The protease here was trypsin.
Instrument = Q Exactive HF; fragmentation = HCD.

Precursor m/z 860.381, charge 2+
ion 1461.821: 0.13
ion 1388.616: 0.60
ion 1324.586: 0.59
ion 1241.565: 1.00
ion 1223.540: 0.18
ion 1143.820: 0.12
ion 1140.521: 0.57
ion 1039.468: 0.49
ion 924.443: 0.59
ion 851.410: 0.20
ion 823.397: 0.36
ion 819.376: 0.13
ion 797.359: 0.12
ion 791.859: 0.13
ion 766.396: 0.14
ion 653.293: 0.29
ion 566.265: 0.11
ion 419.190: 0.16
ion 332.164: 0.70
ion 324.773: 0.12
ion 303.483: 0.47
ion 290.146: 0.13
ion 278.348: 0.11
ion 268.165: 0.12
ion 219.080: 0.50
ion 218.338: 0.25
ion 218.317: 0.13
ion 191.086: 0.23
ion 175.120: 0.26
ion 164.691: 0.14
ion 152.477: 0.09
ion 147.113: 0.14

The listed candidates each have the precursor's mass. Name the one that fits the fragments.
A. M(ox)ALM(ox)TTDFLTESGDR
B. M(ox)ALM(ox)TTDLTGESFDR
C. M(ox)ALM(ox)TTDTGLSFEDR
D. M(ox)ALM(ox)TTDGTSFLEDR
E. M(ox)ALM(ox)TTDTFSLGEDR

Answer C: M(ox)ALM(ox)TTDTGLSFEDR. The counts of b and y ions that match are 9 for A, 10 for B, 13 for C, 10 for D and 11 for E.

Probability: 99%
Explained peaks:
175.12	y1
191.09	a2
219.08	b2
268.17	b3-CH4SO
290.15	y2
332.16	b3
419.19	y3
566.27	y4
653.29	y5
823.40	y7
924.44	y8
1039.47	y9
1140.52	y10
1223.54	y11-H2O
1241.57	y11
1388.62	y12